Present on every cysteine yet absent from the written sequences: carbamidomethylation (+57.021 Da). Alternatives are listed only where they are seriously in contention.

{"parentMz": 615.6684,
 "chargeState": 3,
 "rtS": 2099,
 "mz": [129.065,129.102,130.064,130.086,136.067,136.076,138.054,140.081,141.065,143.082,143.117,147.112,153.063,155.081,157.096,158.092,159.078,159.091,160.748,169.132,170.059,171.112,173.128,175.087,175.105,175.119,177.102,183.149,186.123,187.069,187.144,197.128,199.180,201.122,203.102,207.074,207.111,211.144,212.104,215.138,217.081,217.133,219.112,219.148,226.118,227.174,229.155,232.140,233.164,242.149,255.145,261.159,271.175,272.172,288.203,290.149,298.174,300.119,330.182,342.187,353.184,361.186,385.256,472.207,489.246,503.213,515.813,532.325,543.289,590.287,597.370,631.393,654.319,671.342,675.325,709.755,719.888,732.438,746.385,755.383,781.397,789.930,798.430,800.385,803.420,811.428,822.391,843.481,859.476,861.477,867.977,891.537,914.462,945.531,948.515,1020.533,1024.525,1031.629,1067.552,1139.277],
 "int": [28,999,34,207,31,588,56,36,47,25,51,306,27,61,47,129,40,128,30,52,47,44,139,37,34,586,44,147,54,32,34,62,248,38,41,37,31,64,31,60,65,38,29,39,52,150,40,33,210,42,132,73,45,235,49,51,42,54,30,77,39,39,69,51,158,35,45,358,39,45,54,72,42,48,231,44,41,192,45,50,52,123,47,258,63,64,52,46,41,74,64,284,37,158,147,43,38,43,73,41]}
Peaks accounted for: 158.092 -> y1-NH3; 175.119 -> y1; 212.104 -> b4-NH3++; 255.145 -> y2-NH3; 272.172 -> y2; 298.174 -> int PVT; 385.256 -> y3; 532.325 -> y4; 631.393 -> y5; 732.438 -> y6; 861.477 -> y7; 948.515 -> y8
Candidate sequences:
  (carb)-NGKPVTTGVSETVFLPR (prob. 99%)
Monoisotopic mass: 1843.9792 Da; Error: +2.3 ppm; Matched intensity: 21%; Bonds covered: 8 of 16; Protein: HLA class II histocompatibility antigen, DR alpha chain (HLA-DRA, P01903); Taxon: Homo sapiens; Measured neutral mass: 1843.983 Da; Residues the ladder does not order: N1-V9

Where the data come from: Sample organism: Homo sapiens. Sample conditions: material: lung tissue; clinical group: lung squamous cell carcinoma tumor; method: label-free LC-MS/MS, Q Exactive, basic reversed-phase fractionation; fraction: bRPLC fraction 09. Proteins were proteolysed with trypsin. The experiment used HCD for fragmentation.